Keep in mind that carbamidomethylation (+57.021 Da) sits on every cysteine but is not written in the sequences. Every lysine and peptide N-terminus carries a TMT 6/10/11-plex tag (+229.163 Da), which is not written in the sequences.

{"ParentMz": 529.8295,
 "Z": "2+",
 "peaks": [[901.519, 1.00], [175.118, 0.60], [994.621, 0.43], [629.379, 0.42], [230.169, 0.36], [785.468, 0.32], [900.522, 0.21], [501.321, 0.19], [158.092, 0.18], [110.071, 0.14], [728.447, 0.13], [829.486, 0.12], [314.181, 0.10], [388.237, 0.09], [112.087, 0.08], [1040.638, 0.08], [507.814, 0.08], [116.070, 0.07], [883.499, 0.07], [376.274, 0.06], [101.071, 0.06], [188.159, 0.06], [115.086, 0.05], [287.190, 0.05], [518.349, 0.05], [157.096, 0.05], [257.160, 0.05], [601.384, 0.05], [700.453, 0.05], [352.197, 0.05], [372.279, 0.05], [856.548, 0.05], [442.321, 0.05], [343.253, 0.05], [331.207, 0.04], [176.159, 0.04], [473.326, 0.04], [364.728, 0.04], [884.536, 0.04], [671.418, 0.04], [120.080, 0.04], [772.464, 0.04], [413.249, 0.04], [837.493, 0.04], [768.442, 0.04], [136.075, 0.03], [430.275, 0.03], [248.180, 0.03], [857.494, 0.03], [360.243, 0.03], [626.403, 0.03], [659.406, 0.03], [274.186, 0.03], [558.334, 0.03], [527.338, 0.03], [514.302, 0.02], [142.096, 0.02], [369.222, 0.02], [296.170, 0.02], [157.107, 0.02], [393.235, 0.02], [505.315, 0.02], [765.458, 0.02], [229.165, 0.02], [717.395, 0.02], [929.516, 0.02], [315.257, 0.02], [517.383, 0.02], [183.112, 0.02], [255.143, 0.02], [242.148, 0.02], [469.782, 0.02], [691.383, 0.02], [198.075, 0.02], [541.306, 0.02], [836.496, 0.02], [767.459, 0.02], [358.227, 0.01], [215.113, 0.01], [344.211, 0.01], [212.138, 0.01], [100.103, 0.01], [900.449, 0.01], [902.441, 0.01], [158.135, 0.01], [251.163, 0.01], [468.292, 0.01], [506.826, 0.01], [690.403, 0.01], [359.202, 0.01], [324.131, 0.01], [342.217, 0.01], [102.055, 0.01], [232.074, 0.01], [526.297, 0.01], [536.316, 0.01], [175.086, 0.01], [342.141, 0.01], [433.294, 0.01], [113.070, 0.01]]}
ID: GTLQVGVR 0.99
Molecular formula: C43[13C]4H84N13[15N]O13
Theoretical neutral mass: 1057.6447 Da
Share of listed intensity explained: 46%
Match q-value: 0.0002
Ion assignments: 101.071: Q immonium, 112.087: R-17 immonium, 157.107: y(1)-18, 158.092: y(1)-17, 175.118: y(1), 230.169: cleaved tag, 257.160: y(2)-17, 274.186: y(2), 287.190: b(1), 314.181: y(3)-17, 331.207: y(3), 360.243: a(2), 388.237: b(2), 413.249: y(4)-17, 430.275: y(4), 473.326: a(3), 501.321: b(3), 541.306: y(5)-17, 558.334: y(5), 601.384: a(4), 629.379: b(4), 671.418: y(6), 700.453: a(5), 728.447: b(5), 767.459: b(6)-18, 768.442: b(6)-17, 772.464: y(7), 785.468: b(6), 884.536: b(7)

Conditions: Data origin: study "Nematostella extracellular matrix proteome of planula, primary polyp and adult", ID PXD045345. Species sampled: Nematostella vectensis. Sample conditions: material: decellularized mesoglea (extracellular matrix). Proteolysis: trypsin. Spectra were acquired on Q Exactive.